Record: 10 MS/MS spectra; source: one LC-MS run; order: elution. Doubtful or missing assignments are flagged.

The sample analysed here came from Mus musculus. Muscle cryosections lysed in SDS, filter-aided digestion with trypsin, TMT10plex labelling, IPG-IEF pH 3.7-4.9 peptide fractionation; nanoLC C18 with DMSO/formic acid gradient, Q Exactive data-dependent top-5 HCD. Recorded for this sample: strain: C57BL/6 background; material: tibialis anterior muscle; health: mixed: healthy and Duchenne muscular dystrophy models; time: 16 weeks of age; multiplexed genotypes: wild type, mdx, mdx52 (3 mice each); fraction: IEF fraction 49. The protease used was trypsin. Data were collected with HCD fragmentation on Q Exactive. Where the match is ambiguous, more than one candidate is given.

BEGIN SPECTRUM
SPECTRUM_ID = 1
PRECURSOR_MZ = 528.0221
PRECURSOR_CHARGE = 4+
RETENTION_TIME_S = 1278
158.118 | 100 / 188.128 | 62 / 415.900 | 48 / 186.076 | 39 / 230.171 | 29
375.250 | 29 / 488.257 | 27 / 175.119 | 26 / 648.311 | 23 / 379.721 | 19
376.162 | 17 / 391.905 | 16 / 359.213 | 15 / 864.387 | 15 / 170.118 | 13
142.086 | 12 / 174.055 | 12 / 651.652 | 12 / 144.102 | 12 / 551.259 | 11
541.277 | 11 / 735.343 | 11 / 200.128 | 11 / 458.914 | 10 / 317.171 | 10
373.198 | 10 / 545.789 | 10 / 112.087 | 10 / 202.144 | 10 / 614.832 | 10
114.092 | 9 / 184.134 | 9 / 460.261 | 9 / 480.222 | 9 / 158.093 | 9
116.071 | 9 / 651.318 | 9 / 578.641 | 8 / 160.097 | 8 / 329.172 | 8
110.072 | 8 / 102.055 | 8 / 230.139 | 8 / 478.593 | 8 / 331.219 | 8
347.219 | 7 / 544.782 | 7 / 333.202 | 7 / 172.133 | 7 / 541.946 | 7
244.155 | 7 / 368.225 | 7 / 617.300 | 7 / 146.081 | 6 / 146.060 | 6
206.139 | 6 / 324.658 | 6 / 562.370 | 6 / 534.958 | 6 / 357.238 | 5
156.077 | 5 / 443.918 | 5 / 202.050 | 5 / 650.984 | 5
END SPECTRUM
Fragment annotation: 175.119 is y1, 480.222 is y3, 551.259 is y4, 648.311 is y5, 324.658 is y5²⁺, 735.343 is y6, 864.387 is y7, 541.277 is y11³⁺, 359.213 is b1, 488.257 is b2, 617.300 is b3, 415.900 is b6³⁺, 458.914 is b7³⁺, 158.093 is y1-NH3, 376.162 is y2-NH3, 614.832 is b6-NH3²⁺, 331.219 is a1, 460.261 is a2, 102.055 is immonium E, 112.087 is immonium R-NH3, 230.171 is whole tag
Ranked matches:
#1 [TMT6plex]-EEERK[TMT6plex]DESPASW[Dioxidation]R (prob. 90%)
Calculated mass: 2108.0540 Da
Matched intensity: 36%
Source protein: Protein phosphatase 1 regulatory subunit 12A (Ppp1r12a, Q9DBR7)
Precursor neutral mass: 2108.059 Da
Stretches of unproven order: R4-D6, S11-W12

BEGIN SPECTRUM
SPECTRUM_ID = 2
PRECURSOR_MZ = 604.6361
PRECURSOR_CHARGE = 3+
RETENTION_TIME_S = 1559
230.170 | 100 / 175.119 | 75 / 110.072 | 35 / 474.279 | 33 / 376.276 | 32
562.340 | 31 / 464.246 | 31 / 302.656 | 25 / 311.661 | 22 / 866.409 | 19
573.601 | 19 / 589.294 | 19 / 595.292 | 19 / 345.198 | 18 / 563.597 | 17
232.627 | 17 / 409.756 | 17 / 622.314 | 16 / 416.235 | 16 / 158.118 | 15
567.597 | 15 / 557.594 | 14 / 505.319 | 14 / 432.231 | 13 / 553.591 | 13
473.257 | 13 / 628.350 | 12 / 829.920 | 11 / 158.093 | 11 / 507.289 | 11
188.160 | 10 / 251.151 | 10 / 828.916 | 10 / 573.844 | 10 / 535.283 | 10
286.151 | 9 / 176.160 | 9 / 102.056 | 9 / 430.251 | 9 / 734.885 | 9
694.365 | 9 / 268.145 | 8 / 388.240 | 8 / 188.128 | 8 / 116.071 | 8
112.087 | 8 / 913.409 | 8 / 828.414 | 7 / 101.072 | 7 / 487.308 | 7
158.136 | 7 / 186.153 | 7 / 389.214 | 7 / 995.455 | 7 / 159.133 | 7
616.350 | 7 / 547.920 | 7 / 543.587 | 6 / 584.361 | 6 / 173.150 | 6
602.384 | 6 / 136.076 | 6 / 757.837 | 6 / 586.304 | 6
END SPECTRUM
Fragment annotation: 175.119 is y1, 389.214 is y3, 589.294 is y5, 464.246 is b2, 232.627 is b2²⁺, 535.283 is b3, 268.145 is b3²⁺, 622.314 is b4, 311.661 is b4²⁺, 432.231 is b6²⁺, 158.093 is y1-NH3, 302.656 is b4-H2O²⁺, 507.289 is a3, 101.072 is immonium Q, 102.056 is immonium E, 110.072 is immonium H, 112.087 is immonium R-NH3, 230.170 is whole tag
Ranked matches:
#1 [TMT6plex]-D[Dehydrated]HASIQM[Oxidation]NVAEVDR (prob. 40%)
Precursor neutral mass: 1810.886 Da

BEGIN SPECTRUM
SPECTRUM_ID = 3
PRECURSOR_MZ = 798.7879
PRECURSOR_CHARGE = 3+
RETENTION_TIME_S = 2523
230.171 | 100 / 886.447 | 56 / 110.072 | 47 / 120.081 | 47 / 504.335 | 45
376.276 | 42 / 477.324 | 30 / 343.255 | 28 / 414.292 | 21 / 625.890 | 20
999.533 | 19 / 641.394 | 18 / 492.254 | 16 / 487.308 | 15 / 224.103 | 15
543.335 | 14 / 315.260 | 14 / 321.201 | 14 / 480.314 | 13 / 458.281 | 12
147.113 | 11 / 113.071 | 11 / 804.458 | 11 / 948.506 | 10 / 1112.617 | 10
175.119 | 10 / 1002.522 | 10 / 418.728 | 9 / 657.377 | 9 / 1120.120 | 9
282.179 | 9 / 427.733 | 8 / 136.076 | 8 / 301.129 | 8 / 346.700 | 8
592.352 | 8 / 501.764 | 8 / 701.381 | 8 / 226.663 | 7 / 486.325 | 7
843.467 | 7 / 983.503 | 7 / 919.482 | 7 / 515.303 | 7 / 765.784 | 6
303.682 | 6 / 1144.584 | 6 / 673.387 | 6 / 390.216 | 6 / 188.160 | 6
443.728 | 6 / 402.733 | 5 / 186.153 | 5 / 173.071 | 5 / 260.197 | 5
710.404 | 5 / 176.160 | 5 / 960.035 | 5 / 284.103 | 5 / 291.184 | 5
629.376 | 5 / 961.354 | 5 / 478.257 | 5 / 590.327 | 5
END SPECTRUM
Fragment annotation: 376.276 is y1, 477.324 is y2, 592.352 is y3, 625.890 is y7²⁺, 458.281 is b1, 515.303 is b2, 701.381 is b3, 1144.584 is b7, 960.035 is y13-H2O²⁺, 487.308 is a2, 673.387 is a3, 230.171 is whole tag
Ranked matches:
#1 [TMT6plex]-K[Succinyl]GWQTVDTTVK[TMT6plex]DTK[TMT6plex] (prob. 90%)
Calculated mass: 2393.3411 Da
Matched intensity: 29%
Source protein: Titin (Ttn, A2ASS6)
Precursor neutral mass: 2393.342 Da
Stretches of unproven order: Q4-D7, T8-K11

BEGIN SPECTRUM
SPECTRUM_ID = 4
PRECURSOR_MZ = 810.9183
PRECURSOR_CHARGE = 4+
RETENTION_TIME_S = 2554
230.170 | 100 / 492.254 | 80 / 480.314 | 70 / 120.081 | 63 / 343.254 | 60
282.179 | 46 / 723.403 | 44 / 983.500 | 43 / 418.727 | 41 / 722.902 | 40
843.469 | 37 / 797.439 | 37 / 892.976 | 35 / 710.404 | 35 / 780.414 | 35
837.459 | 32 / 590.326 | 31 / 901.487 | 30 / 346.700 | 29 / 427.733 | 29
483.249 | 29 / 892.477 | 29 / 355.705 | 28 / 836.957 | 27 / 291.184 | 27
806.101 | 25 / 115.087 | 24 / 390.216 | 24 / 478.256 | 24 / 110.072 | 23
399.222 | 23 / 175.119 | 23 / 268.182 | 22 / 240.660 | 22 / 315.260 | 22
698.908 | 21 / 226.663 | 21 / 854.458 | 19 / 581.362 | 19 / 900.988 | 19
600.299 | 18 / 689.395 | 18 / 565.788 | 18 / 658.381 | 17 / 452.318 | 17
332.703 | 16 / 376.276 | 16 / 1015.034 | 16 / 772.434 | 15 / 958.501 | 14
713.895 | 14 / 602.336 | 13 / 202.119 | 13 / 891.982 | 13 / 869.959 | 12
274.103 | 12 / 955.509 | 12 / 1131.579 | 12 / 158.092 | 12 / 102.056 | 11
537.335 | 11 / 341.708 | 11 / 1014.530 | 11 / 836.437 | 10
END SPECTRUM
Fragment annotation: 175.119 is y1, 590.326 is y5, 689.395 is y6, 836.437 is y7, 343.254 is b1, 480.314 is b2, 240.660 is b2²⁺, 581.362 is b3, 291.184 is b3²⁺, 710.404 is b4, 355.705 is b4²⁺, 797.439 is b5, 399.222 is b5²⁺, 854.458 is b6, 427.733 is b6²⁺, 983.500 is b7, 492.254 is b7²⁺, 565.788 is b8²⁺, 158.092 is y1-NH3, 772.434 is y7-CH4SO, 843.469 is y8-CH4SO, 958.501 is y9-CH4SO, 282.179 is b3-H2O²⁺, 346.700 is b4-H2O²⁺, 390.216 is b5-H2O²⁺, 418.727 is b6-H2O²⁺, 483.249 is b7-H2O²⁺, 600.299 is b9-H2O²⁺, 315.260 is a1, 452.318 is a2, 955.509 is a7, 274.103 is int ESG, 602.336 is int DEK[TMT6plex], 102.056 is immonium E, 110.072 is immonium H, 120.081 is immonium F, 230.170 is whole tag
Ranked matches:
#1 [TMT6plex]-LHTESGEFSRQ[Deamidated]LDEK[TMT6plex]DAM[Oxidation]VSQLSR isolated at M+2 (prob. 75%)
#2 [TMT6plex]-LHTESGEFSRQLDEK[TMT6plex]DAM[Oxidation]VSQLSR isolated at M+3 (prob. 10%)
Source protein: Myosin-4 (Myh4, Q5SX39)
Precursor neutral mass: 3239.644 Da (M+2 peak)

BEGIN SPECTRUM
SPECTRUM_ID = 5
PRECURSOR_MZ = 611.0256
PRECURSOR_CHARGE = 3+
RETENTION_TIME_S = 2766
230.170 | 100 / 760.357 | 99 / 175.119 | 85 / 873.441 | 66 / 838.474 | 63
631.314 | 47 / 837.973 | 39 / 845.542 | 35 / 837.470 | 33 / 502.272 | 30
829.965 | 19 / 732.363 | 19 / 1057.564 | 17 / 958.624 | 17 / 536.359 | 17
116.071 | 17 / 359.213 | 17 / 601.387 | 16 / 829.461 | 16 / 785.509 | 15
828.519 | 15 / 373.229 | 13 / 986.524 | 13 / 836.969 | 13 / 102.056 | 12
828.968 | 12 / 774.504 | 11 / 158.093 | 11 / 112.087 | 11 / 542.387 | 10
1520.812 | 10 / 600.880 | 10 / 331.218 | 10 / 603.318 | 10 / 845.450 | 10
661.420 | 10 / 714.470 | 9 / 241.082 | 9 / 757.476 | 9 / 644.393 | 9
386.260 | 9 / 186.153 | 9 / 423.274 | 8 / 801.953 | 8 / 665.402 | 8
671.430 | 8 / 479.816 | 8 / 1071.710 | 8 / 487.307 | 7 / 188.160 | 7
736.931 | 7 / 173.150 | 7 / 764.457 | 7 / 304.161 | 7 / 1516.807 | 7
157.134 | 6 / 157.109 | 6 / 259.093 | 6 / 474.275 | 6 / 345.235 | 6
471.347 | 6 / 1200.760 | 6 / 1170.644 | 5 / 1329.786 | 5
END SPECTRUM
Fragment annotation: none
Ranked matches: none found
Precursor neutral mass: 1830.055 Da

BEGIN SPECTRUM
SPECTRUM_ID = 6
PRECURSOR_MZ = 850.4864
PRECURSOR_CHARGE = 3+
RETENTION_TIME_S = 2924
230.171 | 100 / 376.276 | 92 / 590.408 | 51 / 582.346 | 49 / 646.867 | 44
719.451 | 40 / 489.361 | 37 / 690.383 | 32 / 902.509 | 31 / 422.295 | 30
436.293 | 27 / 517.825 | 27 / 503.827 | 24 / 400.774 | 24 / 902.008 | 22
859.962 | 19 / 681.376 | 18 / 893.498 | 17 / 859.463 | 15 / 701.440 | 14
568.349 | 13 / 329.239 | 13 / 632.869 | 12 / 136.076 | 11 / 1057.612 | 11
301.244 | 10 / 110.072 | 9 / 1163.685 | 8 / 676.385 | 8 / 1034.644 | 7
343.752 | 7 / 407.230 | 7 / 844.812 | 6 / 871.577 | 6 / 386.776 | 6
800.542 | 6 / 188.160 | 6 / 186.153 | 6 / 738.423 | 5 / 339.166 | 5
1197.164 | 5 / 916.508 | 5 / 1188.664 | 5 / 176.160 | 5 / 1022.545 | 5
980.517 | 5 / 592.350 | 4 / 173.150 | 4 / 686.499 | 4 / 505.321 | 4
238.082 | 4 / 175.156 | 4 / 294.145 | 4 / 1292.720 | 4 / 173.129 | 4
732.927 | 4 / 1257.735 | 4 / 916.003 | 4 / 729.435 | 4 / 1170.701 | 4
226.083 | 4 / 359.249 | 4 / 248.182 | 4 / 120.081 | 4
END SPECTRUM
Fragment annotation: 376.276 is y1, 489.361 is y2, 590.408 is y3, 719.451 is y4, 1057.612 is y7, 1170.701 is y8, 1257.735 is y9, 329.239 is b1, 686.499 is b2, 343.752 is b2²⁺, 800.542 is b3, 400.774 is b3²⁺, 871.577 is b4, 436.293 is b4²⁺, 1034.644 is b5, 517.825 is b5²⁺, 1163.685 is b6, 582.346 is b6²⁺, 1292.720 is b7, 646.867 is b7²⁺, 690.383 is b8²⁺, 859.463 is b11²⁺, 916.003 is b12²⁺, 980.517 is b13²⁺, 359.249 is y1-NH3, 701.440 is y4-H2O, 681.376 is b8-H2O²⁺, 1022.545 is b14-NH3²⁺, 301.244 is a1, 844.812 is p-NH3³⁺, 226.083 is int D[Dehydrated]Q, 339.166 is int LD[Dehydrated]Q, 136.076 is immonium Y, 230.171 is whole tag, 859.962 is b11²⁺ 13C, 916.508 is b12²⁺ 13C
Ranked matches:
#1 [TMT6plex]-VK[TMT6plex]NAYEESLD[Dehydrated]QLETLK[TMT6plex] (prob. 85%)
Calculated mass: 2548.4357 Da
Matched intensity: 74%
Source protein: Myosin-4 (Myh4, Q5SX39)
Precursor neutral mass: 2548.437 Da
Stretches of unproven order: D10-Q11

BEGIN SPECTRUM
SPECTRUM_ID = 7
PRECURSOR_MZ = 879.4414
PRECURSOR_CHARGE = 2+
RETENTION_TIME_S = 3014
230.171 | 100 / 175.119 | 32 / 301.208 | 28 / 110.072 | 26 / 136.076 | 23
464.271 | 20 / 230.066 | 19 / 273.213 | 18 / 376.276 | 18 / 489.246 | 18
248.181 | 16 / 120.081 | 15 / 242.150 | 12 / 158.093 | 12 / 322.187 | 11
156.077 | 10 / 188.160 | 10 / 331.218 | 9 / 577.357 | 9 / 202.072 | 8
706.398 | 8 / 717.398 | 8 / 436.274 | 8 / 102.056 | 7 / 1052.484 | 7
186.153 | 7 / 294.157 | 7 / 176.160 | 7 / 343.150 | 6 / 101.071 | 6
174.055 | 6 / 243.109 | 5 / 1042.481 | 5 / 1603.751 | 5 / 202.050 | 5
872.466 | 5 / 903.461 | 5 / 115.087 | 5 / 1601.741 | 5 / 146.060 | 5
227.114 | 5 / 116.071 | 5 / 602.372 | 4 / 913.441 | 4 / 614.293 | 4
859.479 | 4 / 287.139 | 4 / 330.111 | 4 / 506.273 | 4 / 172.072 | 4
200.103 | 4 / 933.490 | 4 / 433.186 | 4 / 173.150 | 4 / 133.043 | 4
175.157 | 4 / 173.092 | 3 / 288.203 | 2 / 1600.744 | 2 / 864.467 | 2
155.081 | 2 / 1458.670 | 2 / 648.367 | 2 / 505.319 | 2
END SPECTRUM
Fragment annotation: 175.119 is y1, 288.203 is y2, 506.273 is y3, 1052.484 is y8, 301.208 is b1, 464.271 is b2, 577.357 is b3, 706.398 is b4, 864.467 is b6, 158.093 is y1-NH3, 489.246 is y3-NH3, 273.213 is a1, 436.274 is a2, 102.056 is immonium E, 133.043 is immonium C(cam), 136.076 is immonium Y, 230.171 is whole tag
Ranked matches:
#1 [TMT6plex]-AYLEGTC[Carbamidomethyl]VEW[Dioxidation]LR (prob. 90%)
Calculated mass: 1756.8657 Da
Matched intensity: 49%
Precursor neutral mass: 1756.868 Da
Stretches of unproven order: G5-T6, C7-E9

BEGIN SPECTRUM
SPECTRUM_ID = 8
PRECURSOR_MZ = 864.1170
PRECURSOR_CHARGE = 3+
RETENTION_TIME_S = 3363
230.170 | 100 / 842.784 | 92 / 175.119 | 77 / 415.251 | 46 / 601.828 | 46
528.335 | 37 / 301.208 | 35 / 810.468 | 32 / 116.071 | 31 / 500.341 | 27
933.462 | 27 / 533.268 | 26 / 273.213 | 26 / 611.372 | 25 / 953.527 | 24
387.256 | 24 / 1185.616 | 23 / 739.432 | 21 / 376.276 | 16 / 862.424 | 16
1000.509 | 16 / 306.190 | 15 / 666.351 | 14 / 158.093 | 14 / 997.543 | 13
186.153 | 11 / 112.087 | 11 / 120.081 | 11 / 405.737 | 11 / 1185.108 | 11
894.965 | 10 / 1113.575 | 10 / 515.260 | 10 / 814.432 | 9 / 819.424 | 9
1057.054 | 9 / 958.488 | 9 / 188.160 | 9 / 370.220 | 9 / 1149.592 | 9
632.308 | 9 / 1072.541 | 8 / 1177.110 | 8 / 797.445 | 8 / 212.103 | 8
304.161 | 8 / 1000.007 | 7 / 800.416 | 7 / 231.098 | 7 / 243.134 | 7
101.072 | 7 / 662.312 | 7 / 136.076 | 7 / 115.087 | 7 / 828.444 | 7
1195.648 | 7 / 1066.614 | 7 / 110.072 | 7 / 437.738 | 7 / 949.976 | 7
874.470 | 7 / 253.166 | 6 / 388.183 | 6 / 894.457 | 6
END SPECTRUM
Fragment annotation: 175.119 is y1, 304.161 is y2, 533.268 is y4, 662.312 is y5, 862.424 is y7, 933.462 is y8, 601.828 is y10²⁺, 666.351 is y11²⁺, 894.457 is y15²⁺, 958.488 is y16²⁺, 301.208 is b1, 415.251 is b2, 528.335 is b3, 874.470 is b6, 158.093 is y1-NH3, 388.183 is y3-NH3, 515.260 is y4-H2O, 1072.541 is y9-NH3, 1185.616 is y10-NH3, 949.976 is y16-NH3²⁺, 611.372 is b4-CH4SO, 739.432 is b5-CH4SO, 810.468 is b6-CH4SO, 953.527 is b7-CH4SO, 1066.614 is b8-CH4SO, 1113.575 is b8-NH3, 1195.648 is b9-CH4SO, 273.213 is a1, 387.256 is a2, 500.341 is a3, 842.784 is p-CH4SO³⁺, 231.098 is int TE, 243.134 is int IE, 101.072 is immonium Q, 112.087 is immonium R-NH3, 230.170 is whole tag, 894.965 is y15²⁺ 13C
Ranked matches:
#1 [TMT6plex]-ANLM[Oxidation]QAE[Methyl]IEELRASLEQTER (prob. 50%)
#2 [TMT6plex]-ANLM[Oxidation]QAEIE[Methyl]ELRASLEQTER (prob. 35%)
Source protein: Myosin-4 (Myh4, Q5SX39)
Precursor neutral mass: 2589.329 Da

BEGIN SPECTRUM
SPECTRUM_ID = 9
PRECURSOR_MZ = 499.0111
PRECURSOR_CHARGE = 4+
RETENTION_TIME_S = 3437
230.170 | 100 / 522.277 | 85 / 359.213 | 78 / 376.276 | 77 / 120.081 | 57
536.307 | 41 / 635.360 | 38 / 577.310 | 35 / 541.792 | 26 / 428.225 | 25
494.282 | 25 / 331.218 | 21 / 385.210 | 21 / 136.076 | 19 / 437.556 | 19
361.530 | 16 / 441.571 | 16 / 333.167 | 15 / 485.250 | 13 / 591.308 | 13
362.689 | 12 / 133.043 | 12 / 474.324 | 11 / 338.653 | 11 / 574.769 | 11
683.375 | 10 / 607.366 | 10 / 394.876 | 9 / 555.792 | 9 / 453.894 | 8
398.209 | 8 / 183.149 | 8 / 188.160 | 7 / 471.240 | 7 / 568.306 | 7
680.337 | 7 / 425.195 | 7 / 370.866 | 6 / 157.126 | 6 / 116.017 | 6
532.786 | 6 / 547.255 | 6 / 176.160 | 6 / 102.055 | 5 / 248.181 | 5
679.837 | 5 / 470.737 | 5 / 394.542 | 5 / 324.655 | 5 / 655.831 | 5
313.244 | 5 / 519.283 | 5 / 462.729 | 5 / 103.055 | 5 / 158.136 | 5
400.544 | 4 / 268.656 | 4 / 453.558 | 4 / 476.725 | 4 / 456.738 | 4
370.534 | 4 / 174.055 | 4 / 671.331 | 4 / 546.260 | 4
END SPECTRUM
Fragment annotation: 376.276 is y1, 536.307 is y2, 268.656 is y2²⁺, 683.375 is y3, 546.260 is y7²⁺, 574.769 is y8²⁺, 679.837 is y10²⁺, 359.213 is b1, 522.277 is b2, 635.360 is b3, 519.283 is y2-NH3, 331.218 is a1, 494.282 is a2, 607.366 is a3, 102.055 is immonium E, 120.081 is immonium F, 133.043 is immonium C(cam), 136.076 is immonium Y, 230.170 is whole tag, 680.337 is y10²⁺ 13C
Ranked matches:
#1 [TMT6plex]-EYLPIGGLAEFC[Carbamidomethyl]K[TMT6plex], carrying a calcium ion in place of two protons (+37.947 Da) at an undetermined site (prob. 90%)
Source protein: Aspartate aminotransferase, mitochondrial (Got2, P05202)
Precursor neutral mass: 1992.015 Da

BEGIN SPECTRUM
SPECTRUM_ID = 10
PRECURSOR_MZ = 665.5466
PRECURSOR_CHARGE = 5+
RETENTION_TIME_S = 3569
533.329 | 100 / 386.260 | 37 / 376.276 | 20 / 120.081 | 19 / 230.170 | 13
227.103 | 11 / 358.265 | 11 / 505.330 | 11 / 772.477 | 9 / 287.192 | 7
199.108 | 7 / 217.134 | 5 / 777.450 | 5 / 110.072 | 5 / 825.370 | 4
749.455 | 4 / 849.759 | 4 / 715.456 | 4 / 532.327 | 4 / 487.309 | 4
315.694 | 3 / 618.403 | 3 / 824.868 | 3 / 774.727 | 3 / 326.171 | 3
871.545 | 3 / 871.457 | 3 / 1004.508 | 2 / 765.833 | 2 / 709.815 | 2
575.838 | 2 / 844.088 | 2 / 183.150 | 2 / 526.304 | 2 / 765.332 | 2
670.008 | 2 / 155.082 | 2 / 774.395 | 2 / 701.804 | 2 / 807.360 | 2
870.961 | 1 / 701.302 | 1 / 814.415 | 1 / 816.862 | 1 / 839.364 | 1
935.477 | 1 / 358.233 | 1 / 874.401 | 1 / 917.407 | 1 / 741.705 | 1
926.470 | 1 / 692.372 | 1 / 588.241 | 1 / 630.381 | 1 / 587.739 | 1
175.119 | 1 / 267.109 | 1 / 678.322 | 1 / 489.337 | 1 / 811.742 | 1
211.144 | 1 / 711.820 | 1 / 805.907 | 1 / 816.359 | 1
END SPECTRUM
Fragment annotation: 376.276 is y1, 618.403 is y3, 715.456 is y4, 358.233 is y4²⁺, 772.477 is y5, 871.545 is y6, 814.415 is y12²⁺, 870.961 is y13²⁺, 935.477 is y14²⁺, 774.395 is y18³⁺, 849.759 is y20³⁺, 287.192 is b1, 386.260 is b2, 533.329 is b3, 630.381 is b4, 777.450 is b5, 487.309 is y2-H2O, 805.907 is y12-NH3²⁺, 926.470 is y14-H2O²⁺, 358.265 is a2, 505.330 is a3, 749.455 is a5, 155.082 is int GP, 183.150 is int PL-CO, 199.108 is int PE-CO, 211.144 is int PL, 227.103 is int PE, 267.109 is int HE, 326.171 is int PEV, 678.322 is int PEVSQH, 110.072 is immonium H, 120.081 is immonium F, 230.170 is whole tag, 774.727 is y18³⁺ 13C, 871.457 is y13²⁺ 13C
Ranked matches:
#1 [TMT6plex]-GVFPFPEVSQHELSEINQFVGPLEK[TMT6plex] and a calcium ion in place of two protons (+37.947 Da), position not fixed by the fragments (prob. 90%)
Source protein: Complex I assembly factor ACAD9, mitochondrial (Acad9, Q8JZN5)
Precursor neutral mass: 3322.697 Da